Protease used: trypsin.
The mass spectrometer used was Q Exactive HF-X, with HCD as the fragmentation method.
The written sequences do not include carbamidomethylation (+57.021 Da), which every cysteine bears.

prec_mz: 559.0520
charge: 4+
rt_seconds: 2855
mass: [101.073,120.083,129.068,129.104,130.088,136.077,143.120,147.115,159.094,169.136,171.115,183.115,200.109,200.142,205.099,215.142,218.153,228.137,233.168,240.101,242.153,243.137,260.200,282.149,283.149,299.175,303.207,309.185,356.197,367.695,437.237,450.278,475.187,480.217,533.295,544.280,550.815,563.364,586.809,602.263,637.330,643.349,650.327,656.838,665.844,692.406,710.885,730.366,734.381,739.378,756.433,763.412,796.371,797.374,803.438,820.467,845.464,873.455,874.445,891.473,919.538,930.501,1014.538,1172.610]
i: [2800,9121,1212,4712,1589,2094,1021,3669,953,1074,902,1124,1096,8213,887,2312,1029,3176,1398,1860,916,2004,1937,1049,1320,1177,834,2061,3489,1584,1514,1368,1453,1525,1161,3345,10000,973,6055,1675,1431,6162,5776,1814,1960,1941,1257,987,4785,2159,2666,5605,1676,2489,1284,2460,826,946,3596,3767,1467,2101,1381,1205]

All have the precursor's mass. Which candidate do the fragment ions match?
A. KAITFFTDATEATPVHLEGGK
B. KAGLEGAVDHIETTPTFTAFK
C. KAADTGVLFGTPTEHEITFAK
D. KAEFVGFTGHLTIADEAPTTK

(C)
Tally of matched b and y ions: 3 for A, 3 for B, 13 for C and 2 for D.

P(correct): 99%
Peak identities: F immonium = 120.08 | b(2)+ = 200.14 | b(7)+ = 643.35 | y(10)++ = 586.81 | y(1)-H2O+ = 129.10 | y(1)+ = 147.12 | b(6)+ = 544.28 | b(8)+ = 756.43 | y(13)++ = 739.38 | y(12)++ = 665.84 | y(12)-H2O++ = 656.84 | y(1)-NH3+ = 130.09 | y(11)++ = 637.33 | y(10)+ = 1172.61 | y(3)++ = 183.12 | y(2)+ = 218.15 | y(7)+ = 845.46
Probably mixed in: QAVQEIFGVK (2+), giving b(3)+ = 299.18 | y(3)+ = 303.21 | y(4)+ = 450.28 | y(5)+ = 563.36 | y(6)+ = 692.41 | y(7)+ = 820.47 | b(8)+ = 873.46 | y(8)+ = 919.54